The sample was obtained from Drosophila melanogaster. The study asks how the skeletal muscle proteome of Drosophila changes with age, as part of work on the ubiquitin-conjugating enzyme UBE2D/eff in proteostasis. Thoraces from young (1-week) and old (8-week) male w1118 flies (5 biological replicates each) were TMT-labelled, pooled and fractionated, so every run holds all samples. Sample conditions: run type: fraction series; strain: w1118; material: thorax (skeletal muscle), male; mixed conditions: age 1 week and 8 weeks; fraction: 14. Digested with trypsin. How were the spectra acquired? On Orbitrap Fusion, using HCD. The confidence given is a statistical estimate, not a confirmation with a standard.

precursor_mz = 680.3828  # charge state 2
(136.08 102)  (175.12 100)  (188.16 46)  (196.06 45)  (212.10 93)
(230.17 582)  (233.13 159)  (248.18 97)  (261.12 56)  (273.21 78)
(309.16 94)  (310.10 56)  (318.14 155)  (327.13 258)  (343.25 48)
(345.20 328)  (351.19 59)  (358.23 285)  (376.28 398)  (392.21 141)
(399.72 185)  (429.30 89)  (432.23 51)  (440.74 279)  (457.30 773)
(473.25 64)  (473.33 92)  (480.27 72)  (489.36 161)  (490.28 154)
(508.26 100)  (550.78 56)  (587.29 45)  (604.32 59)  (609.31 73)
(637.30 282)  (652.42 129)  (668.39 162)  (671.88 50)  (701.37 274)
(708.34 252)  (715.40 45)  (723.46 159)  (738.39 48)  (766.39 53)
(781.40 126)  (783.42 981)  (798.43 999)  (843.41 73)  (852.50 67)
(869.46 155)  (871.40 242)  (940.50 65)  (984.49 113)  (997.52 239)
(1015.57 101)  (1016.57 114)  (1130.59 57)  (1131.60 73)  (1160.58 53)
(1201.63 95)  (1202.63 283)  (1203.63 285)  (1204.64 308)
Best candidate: [TMT6plex]-DYEAYLK[TMT6plex] (99%)
PTMs: a TMT 6/10/11-plex tag on the N-terminus and a TMT 6/10/11-plex tag on K7
Calculated monoisotopic mass: 1358.7488 Da
Intensity explained: 30%
Cleavages seen: 6 of 6
From protein: Epoxide hydrolase (Jheh1, C8AXY5)
Observed mass: 1358.751 Da
Order taken from the database: none
Interpreted peaks: [(376.28, "y1 +K[TMT6plex]"), (489.36, "y2 +L"), (652.42, "y3 +Y"), (723.46, "y4 +A"), (852.50, "y5 +E"), (1015.57, "y6 +Y"), (345.20, "b1 +[TMT6plex]-D"), (508.26, "b2 +Y"), (637.30, "b3 +E"), (708.34, "b4 +A"), (871.40, "b5 +Y"), (984.49, "b6 +L"), (480.27, "a2"), (609.31, "a3"), (843.41, "a5"), (136.08, "imm(Y)"), (230.17, "whole tag"), (1016.57, "y6 iso1")]
Probably co-isolated: [TMT6plex]-QVPNDPYGAAPPNPAFR, charge 3, m/z 680.69; its peaks: y1 175.12, b2 457.30, y4 490.28, y5 604.32, b4 668.39, y6 701.37, b5 783.42, y7 798.43, y8 869.46, y9 940.50, y10 997.52, y11 1160.58